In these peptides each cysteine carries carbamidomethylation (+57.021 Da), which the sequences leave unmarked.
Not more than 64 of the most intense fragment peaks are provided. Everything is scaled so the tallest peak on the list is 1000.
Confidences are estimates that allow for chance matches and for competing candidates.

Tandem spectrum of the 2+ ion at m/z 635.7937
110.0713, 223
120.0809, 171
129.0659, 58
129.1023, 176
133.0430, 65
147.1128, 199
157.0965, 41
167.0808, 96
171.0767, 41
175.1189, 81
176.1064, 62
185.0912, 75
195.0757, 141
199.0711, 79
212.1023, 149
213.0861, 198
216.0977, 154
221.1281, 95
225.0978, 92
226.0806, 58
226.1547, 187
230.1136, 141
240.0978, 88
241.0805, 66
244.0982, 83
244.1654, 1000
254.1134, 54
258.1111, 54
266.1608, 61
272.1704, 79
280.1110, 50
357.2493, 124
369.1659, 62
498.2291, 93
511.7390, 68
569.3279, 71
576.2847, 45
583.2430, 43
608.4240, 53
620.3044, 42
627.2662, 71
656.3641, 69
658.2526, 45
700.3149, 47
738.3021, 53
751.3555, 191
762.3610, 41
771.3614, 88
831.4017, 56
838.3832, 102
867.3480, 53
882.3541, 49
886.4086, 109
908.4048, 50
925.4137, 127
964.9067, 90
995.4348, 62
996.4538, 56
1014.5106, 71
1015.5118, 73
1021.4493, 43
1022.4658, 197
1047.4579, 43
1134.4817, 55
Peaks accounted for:
175.12  y1
751.36  y6
838.38  y7
925.41  y8
1022.47  y9
511.74  y9++
908.40  y8-NH3
221.13  a2
120.08  F immonium
133.04  C(cam) immonium
Assignment: FTPSSPCGVYR
How sure: confident, 99%
Molecular formula: C56H83N15O17S
Theoretical neutral mass: 1269.5812 Da
Share of listed intensity explained: 17%
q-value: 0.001
Source protein: Dual oxidase maturation factor 2 (DUOXA2, A0AAA9TX66)
Precursor neutral mass: 1269.573 Da

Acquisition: The sample was sourced from Bos taurus. Recorded for this sample: strain: Holstein; material: rumen epithelium. Proteolysis: trypsin. Instrument: Q Exactive HF (fragmentation by HCD).